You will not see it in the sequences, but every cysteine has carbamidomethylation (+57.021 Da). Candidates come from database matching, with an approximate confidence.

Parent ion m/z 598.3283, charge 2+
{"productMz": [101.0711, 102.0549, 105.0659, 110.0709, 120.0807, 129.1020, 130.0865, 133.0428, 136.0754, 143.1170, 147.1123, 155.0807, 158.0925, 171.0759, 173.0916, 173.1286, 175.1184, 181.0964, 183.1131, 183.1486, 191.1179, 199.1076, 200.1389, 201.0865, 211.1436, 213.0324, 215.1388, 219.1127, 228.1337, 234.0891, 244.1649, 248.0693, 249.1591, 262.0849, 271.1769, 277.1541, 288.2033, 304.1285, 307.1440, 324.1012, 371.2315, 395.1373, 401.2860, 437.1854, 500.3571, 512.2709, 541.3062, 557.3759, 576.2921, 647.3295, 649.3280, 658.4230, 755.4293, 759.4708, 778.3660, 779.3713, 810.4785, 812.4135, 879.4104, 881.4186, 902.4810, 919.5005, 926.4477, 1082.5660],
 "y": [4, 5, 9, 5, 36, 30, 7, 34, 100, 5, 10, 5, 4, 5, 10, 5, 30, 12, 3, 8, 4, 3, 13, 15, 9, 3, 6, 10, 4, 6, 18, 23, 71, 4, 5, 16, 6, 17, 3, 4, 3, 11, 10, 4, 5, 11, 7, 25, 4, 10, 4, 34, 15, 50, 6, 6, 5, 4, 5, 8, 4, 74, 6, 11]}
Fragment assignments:
- y1, 175.1184
- y2, 288.2033
- y3, 401.2860
- y4, 500.3571
- y5, 557.3759
- y6, 658.4230
- y7, 759.4708
- y8, 919.5005
- y9, 1082.5660
- b2, 277.1541
- b3, 437.1854
- y1-NH3, 158.0925
- y2-NH3, 271.1769
- y7-H2O++, 371.2315
- y8-NH3, 902.4810
- a2, 249.1591
- CT-CO internal, 234.0891
- CT internal, 262.0849
- YC internal, 324.1012
- imm. C(cam), 133.0428
- imm. Y, 136.0754
ID: LYCTTGVLLR (prob. 0.99)
Modifications: only the fixed ones
Formula: C53H90N14O15S
Theoretical neutral mass: 1194.6431 Da
Precursor error: -0.9 ppm
Share of listed intensity explained: 56%
Bonds covered: 9 of 9
Measured neutral mass: 1194.642 Da
Order not shown by the fragments: none

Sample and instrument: The sample was prepared from Homo sapiens. The sample: run type: fraction series; strain: MHCC97H; material: cells; health: hepatocellular carcinoma; method: Q Exactive, data-dependent LC-MS/MS. Fragmentation by HCD.